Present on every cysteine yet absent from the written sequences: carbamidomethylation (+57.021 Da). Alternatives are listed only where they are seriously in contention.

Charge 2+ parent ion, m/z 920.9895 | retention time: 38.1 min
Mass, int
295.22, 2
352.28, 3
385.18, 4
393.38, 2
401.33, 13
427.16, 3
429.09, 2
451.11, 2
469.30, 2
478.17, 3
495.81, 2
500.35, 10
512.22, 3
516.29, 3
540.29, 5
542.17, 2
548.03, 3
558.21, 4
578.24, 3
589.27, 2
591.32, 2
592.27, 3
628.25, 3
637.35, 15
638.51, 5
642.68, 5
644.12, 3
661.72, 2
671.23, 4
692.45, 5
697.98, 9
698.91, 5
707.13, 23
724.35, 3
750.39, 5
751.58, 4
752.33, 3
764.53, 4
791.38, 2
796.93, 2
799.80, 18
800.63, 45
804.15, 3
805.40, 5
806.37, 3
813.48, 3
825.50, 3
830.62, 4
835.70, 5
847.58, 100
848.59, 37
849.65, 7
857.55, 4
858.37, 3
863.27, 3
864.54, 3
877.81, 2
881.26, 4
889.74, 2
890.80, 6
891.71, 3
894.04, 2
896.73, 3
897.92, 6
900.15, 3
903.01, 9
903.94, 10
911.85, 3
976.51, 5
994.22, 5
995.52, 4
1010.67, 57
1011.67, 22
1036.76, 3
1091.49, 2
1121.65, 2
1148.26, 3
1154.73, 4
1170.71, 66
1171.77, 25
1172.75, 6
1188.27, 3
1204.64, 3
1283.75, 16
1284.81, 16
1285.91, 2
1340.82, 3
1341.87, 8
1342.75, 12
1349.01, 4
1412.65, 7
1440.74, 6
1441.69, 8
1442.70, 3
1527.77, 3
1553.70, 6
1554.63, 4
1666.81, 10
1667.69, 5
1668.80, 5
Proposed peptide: IEADELCYPLHVILR
Est. probability: 0.99
Other possibilities: nothing close
PTMs: only the fixed ones; Formula: C83H133N21O24S; Calculated monoisotopic mass: 1839.9553 Da; Precursor error: +5.0 ppm; From protein: carboxypeptidase Taq (Tb11.02.0100, Q386R0); Location: 349-363; Residues whose order the peaks leave open: I1-E2
Assigned peaks: 847.58 y7 | 1170.71 y9 | 1010.67 y8 | 848.59 y7+i | 1171.77 y9+i | 707.13 y11(2+) | 1011.67 y8+i | 799.80 y13(2+) | 1283.75 y10 | 637.35 y5 | 401.33 y3 | 1666.81 b14 | 500.35 y4 | 697.98 y11-H2O(2+) | 1553.70 b13 | 1440.74 b12 | 1667.69 b14+i | 540.29 b5-H2O | 638.51 y5+i | 976.51 b8-H2O | 1554.63 b13+i | 830.62 y7-NH3 | 558.21 b5 | 1204.64 b10 | 1527.77 y12 | 1091.49 b9

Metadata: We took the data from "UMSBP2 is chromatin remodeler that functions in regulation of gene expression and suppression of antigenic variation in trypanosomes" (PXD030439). The biological source of the sample is Trypanosoma brucei. Conditions of this sample: material: cell lysate; treatment: affinity pull-down with TbUMSBP2 bait; extract: high-salt eluate, SDS-PAGE gel band, tryptic digest. The digestion used trypsin. Mass spectrometer: LTQ Orbitrap. Fragmentation method: CID. The fragment scans are low resolution (about ±0.5 m/z).